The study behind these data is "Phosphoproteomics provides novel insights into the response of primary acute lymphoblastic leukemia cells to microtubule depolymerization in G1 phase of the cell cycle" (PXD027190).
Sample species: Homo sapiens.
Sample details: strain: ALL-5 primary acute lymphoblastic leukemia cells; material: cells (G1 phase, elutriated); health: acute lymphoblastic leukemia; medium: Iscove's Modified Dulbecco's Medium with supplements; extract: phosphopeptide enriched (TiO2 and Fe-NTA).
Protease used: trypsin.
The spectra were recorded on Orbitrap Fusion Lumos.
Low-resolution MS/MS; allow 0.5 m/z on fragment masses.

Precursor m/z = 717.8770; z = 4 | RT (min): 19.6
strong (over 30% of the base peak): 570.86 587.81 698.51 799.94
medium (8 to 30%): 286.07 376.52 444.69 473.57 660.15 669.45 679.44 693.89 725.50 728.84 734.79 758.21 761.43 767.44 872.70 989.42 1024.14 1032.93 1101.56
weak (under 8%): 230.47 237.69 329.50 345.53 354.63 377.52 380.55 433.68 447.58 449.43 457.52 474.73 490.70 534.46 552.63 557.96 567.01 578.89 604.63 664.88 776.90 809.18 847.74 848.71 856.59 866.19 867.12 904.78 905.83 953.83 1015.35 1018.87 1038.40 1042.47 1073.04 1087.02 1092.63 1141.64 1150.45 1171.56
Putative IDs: {"(tmt)-VDLGQNGEEK(tmt)S(ph)PPNASHPPK(tmt)": 0.85, "(tmt)-VDLGQNGEEK(tmt)SPPNAS(ph)HPPK(tmt)": 0.10}
Formula: C113[13C]12H202N30[15N]3O41P
Monoisotopic mass: 2867.4787 Da
Explained intensity: 41%
Backbone bonds with an ion: 10 of 19
Protein's organism: Homo sapiens
Order not shown by the fragments: L3-N6, G7-E9, K10-S11, P12-A15
Peak identities for the leading candidate:
286.07 → y3++
329.50 → b1+
354.63 → y4++
376.52 → y1+
377.52 → y1+ isotope
444.69 → b2+
473.57 → y2+
474.73 → y2+ isotope
552.63 → y3-H2O+
567.01 → y11+++
570.86 → y3+
587.81 → y9++
734.79 → b17-H3PO4+++
856.59 → b6+
953.83 → b14-H3PO4++
989.42 → b15-H3PO4++
1015.35 → y15-H3PO4++
1032.93 → b16-H3PO4++
1038.40 → b15++
1101.56 → b17-H3PO4++